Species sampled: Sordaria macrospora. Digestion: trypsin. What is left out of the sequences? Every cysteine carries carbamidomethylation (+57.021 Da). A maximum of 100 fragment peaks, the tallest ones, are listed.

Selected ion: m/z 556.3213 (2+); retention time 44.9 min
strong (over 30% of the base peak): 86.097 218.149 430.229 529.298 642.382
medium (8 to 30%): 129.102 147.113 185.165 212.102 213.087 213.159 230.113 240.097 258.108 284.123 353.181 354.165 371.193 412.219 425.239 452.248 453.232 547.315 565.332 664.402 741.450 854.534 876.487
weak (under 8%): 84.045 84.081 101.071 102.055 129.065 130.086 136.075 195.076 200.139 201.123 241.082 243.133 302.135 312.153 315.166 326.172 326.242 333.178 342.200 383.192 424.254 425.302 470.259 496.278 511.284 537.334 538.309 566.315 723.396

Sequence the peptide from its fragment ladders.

The precursor, m/z 556.3213 with charge state 2+, has neutral mass 1110.628 Da.

y ladder from the C-terminus, baseline water + proton = 19.018:
y1 147.113: +128.095 = K
y2 218.149: +71.036 = A
y3 333.178: +115.029 = D
y4 430.229: +97.051 = P
y5 529.298: +99.069 = V
y6 642.382: +113.084 = L/I
y7 741.450: +99.068 = V
y8 854.534: +113.084 = L/I
What is left from the last y ion to MH+: 257.10 = perhaps A + W, or C(+57.02) + P, or E + Q (order unknown)

b fragments, read from the N-terminus, starting with one proton (1.007):
b2 258.108: +257.101 = perhaps A + W, or C(+57.02) + P, or E + Q (order unknown)
b3 371.193: +113.085 = L/I
b4 470.259: +99.066 = V

Partial sequence: (257.101 Da)LVLVPDAK. Read L as L or I.

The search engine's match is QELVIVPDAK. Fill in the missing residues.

The gap of 257.101 is QE, calculated 257.101.
Whole peptide: calculated 1110.628 Da, measured 1110.628.

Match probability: 99%
Peak labels:
  84.045 imm E-H2O
  84.081 imm K-NH3
  86.097 imm L/I
  101.071 a_1
  102.055 imm E
  129.102 y_1-H2O
  130.086 y_1-NH3
  147.113 y_1
  185.165 internal-LV-CO
  200.139 y_2-H2O
  201.123 y_2-NH3
  213.087 internal-PD
  213.159 internal-LV
  218.149 y_2
  230.113 a_2
  240.097 b_2-H2O
  241.082 b_2-NH3
  243.133 internal-EL
  258.108 b_2
  284.123 internal-PDA
  312.153 internal-VPD
  315.166 y_3-H2O
  326.242 internal-LVI
  333.178 y_3
  342.200 internal-ELV
  353.181 b_3-H2O
  354.165 b_3-NH3
  371.193 b_3
  383.192 internal-VPDA
  412.219 y_4-H2O
  425.239 internal-IVPD
  430.229 y_4
  452.248 b_4-H2O
  453.232 b_4-NH3
  470.259 b_4
  511.284 y_5-H2O
  529.298 y_5
  547.315 precursor-H2O++
  565.332 b_5-H2O
  566.315 b_5-NH3
  642.382 y_6
  664.402 b_6-H2O
  741.450 y_7
  854.534 y_8
  876.487 b_8-H2O